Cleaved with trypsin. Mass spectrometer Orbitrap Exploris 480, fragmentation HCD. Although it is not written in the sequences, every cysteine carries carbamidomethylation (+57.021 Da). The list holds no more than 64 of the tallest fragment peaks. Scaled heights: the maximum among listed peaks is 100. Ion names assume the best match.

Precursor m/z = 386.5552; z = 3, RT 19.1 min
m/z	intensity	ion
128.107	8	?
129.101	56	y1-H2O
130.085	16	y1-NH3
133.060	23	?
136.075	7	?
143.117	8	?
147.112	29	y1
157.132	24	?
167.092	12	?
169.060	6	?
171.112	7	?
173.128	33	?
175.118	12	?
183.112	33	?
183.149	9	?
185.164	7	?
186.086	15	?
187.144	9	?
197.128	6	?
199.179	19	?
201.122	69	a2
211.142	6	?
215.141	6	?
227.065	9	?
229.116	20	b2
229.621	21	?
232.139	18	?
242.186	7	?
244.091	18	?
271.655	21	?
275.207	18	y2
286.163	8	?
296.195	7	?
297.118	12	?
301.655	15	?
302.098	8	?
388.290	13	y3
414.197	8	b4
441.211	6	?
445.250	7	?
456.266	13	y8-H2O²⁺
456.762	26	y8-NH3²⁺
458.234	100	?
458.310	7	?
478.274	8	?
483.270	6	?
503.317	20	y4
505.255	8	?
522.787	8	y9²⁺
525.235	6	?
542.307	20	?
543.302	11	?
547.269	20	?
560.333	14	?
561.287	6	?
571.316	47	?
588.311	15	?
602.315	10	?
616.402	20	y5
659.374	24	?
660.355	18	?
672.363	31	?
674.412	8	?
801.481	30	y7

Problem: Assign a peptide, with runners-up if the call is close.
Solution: LDQGQLDIKK (confident, 99%)

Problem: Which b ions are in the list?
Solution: b2 and b4.

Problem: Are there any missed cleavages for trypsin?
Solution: After K9; 1 in total.

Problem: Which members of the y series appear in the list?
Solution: y1, y2, y3, y4, y5, y7 and y9.

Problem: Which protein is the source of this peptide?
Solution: T-complex protein 11-like protein 1 (CELE_M05D6.2, G5ECL1), residues 163 to 172.